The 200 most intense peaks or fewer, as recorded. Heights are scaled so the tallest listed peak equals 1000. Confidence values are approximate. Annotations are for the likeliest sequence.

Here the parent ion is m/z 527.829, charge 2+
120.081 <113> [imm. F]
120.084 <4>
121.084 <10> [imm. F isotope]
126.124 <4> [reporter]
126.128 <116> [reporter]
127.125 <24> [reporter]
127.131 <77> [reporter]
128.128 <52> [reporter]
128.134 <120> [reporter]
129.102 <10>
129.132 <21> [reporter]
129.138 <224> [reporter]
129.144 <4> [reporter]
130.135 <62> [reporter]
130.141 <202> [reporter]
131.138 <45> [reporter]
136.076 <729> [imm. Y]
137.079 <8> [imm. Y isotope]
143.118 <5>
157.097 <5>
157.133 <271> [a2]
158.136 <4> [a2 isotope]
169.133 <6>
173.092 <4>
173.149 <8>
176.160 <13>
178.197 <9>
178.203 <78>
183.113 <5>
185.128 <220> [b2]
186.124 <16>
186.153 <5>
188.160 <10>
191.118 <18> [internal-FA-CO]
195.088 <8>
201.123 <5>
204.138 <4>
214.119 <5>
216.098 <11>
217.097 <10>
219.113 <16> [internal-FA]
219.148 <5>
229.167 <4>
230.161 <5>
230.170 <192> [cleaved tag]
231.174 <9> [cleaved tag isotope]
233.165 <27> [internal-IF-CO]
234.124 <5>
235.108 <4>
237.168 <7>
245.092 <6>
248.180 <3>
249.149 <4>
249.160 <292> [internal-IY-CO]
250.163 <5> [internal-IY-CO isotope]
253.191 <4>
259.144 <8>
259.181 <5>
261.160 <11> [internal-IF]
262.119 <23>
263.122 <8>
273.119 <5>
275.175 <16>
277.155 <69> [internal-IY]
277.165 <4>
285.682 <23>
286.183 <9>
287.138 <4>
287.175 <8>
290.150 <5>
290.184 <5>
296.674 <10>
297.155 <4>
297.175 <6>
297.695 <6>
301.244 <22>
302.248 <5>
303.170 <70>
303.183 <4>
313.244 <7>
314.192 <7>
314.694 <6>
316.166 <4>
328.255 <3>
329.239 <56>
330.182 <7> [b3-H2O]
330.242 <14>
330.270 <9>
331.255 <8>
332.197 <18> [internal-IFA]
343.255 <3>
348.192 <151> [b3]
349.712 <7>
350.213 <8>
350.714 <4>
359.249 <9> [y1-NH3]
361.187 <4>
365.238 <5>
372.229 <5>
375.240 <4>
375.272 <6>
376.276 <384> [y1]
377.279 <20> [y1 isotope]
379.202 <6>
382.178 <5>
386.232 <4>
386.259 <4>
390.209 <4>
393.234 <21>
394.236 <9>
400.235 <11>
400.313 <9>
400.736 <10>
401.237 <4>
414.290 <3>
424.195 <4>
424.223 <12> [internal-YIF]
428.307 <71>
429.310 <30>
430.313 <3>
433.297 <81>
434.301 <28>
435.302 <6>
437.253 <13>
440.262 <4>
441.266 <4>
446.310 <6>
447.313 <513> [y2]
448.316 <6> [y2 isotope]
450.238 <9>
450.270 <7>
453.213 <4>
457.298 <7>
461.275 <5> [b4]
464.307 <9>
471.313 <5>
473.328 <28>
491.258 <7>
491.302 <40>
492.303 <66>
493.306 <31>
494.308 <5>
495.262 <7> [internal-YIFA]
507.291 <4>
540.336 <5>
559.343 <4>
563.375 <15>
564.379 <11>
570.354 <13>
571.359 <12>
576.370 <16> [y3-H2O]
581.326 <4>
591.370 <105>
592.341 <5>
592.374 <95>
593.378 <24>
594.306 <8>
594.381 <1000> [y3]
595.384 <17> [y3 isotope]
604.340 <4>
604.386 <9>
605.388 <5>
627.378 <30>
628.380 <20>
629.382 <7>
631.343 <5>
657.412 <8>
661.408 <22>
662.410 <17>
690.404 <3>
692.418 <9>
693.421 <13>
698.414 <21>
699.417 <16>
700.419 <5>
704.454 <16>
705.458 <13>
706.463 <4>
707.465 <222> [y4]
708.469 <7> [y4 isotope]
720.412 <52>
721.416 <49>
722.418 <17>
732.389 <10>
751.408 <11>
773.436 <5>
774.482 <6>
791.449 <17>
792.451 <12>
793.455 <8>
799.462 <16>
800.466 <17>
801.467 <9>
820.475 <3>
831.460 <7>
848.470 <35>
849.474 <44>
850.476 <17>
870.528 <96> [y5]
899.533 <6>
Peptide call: AIYIFAK[+229.1629], probability 0.99
Modified residues: a TMT 6/10/11-plex tag on K7
Elemental formula: C50[13C]4H84N9[15N]O11
Intensity explained: 72%
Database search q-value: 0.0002
From protein: Glutathione S-transferase theta-1 (Gstt1, Q64471)
Organism: Mus musculus
Order not shown by the fragments: A1-I2

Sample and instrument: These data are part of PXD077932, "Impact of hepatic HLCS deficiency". Biological source: Mus musculus. Conditions of this sample: run type: fraction series; material: liver; genotype: Hlcs floxed; time: 24 h fasted; tmt mix: eGFP-injected control and iCre-injected Hlcs liver knockout; fraction: 10. The proteins had been digested by trypsin. The instrument in this experiment was Orbitrap Fusion Lumos; ions were fragmented by HCD.